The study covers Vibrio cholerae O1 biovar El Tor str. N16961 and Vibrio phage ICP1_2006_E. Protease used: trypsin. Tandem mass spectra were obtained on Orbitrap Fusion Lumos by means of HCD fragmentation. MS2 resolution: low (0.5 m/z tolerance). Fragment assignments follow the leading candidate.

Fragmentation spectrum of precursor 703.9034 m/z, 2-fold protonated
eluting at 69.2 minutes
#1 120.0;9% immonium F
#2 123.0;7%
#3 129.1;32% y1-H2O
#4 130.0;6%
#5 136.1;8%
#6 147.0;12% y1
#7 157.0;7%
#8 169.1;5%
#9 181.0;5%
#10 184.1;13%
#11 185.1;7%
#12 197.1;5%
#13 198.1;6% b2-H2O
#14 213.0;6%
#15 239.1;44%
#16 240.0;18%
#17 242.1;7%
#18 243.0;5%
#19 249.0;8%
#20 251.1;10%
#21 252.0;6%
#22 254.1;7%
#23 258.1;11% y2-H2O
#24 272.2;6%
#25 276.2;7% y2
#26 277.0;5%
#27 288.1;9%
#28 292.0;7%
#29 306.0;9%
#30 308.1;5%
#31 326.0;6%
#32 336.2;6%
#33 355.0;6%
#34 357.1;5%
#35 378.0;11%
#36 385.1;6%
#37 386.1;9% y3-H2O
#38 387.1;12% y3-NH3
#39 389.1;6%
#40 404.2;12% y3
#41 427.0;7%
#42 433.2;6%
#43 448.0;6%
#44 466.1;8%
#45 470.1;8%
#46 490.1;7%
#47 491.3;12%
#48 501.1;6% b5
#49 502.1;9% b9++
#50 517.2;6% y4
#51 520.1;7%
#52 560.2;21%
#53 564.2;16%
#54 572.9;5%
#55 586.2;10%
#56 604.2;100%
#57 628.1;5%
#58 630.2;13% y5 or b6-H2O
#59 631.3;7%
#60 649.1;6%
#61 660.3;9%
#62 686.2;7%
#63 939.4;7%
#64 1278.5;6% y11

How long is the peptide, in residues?
Residue count: 12.

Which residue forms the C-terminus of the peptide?
K = lysine.

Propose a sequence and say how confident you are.
KSALTFEIIQEK
Confidence: 99%